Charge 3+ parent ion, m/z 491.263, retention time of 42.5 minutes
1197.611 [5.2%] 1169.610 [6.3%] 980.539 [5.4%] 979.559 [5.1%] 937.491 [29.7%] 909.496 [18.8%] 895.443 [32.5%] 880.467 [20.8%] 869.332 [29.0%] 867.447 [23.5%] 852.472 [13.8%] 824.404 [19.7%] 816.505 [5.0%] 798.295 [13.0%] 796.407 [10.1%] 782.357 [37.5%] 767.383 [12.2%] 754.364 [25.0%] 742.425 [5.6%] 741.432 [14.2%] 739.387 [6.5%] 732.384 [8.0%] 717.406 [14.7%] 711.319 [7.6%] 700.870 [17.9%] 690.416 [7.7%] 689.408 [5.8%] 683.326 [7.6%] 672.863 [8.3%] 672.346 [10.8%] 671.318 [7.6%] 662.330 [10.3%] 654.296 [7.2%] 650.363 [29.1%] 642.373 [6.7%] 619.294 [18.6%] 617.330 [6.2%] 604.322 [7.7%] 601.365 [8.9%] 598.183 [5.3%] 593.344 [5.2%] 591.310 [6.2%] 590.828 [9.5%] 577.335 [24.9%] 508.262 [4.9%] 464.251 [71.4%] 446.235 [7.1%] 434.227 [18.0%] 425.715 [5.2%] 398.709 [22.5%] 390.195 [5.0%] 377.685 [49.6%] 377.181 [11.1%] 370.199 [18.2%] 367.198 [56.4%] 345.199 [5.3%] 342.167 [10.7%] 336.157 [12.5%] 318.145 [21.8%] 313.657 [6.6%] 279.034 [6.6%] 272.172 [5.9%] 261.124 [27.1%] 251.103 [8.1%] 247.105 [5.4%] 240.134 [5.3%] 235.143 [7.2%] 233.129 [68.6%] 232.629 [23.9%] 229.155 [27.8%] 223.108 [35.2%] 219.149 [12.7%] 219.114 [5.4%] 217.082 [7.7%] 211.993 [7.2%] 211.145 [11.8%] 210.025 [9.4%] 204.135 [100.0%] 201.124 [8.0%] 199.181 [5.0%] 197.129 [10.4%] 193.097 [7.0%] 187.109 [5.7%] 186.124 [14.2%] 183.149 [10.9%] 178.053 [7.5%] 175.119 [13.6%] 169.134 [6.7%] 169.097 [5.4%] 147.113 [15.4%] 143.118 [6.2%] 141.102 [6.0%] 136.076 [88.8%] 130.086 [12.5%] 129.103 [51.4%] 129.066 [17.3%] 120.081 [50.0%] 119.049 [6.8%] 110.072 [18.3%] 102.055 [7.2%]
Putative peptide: AGYGRNYLLPYGK, 99%
PTMs: none
Chemical formula: C69H102N18O18
Monoisotopic mass: 1470.7619 Da
Matched intensity: 41%
Backbone bonds with an ion: 10 of 12
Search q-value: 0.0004
Order not shown by the fragments: G4-N6
Assigned peaks: 204.14 is y2, 136.08 is Y immonium, 464.25 is y4, 367.20 is y3, 129.10 is y1-18, 782.36 is b7, 895.44 is b8, 754.36 is a7, 577.34 is y5, 232.63 is y4(2+), 867.45 is a8, 318.15 is internal PYG, 619.29 is b6, 700.87 is y12(2+), 129.07 is b2, 147.11 is y1, 186.12 is y2-18, 130.09 is y1-17, 590.83 is y10(2+), 690.42 is y6, 187.11 is y2-17

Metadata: Proteolysis was carried out with trypsin. Mass spectrometer Q Exactive HF, fragmentation HCD.